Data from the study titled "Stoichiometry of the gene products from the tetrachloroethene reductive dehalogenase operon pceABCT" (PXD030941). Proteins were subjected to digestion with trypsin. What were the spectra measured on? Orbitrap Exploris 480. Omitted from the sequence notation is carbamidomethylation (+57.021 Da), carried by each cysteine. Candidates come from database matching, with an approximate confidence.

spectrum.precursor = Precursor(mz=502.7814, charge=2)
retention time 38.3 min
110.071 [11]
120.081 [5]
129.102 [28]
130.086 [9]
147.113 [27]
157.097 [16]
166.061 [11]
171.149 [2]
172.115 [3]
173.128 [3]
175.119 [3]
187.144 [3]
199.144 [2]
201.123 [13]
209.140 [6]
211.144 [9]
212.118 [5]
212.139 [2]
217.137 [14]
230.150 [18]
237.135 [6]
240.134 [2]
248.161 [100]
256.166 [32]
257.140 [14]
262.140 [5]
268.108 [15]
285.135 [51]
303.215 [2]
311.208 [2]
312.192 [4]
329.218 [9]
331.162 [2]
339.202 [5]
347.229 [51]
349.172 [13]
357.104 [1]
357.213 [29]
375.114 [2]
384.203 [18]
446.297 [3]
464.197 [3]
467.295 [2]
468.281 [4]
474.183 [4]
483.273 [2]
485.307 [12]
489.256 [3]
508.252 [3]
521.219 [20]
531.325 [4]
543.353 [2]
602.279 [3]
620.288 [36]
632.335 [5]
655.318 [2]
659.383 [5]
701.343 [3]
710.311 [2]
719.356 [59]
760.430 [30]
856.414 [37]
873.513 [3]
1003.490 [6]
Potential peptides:
* MITQIDRK (high)
Modifications: none
Explained intensity: 15%
Bonds covered: 6 of 7
Precursor neutral mass: 1003.548 Da
Order not fixed by the main ion series: I5-D6
Ions assigned: 147.113 = y1 +K; 303.215 = y2 +R; 531.325 = y4 +ID; 659.383 = y5 +Q; 760.430 = y6 +T; 873.513 = y7 +I; 129.102 = y1-H2O; 130.086 = y1-NH3; 217.137 = a2
Likely also present: FHVVGDSDK/2 at m/z 502.25, with 262.140 = y2; 285.135 = b2; 349.172 = y3; 384.203 = b3; 464.197 = y4; 483.273 = b4; 521.219 = y5; 620.288 = y6; 655.318 = b6; 719.356 = y7; 856.414 = y8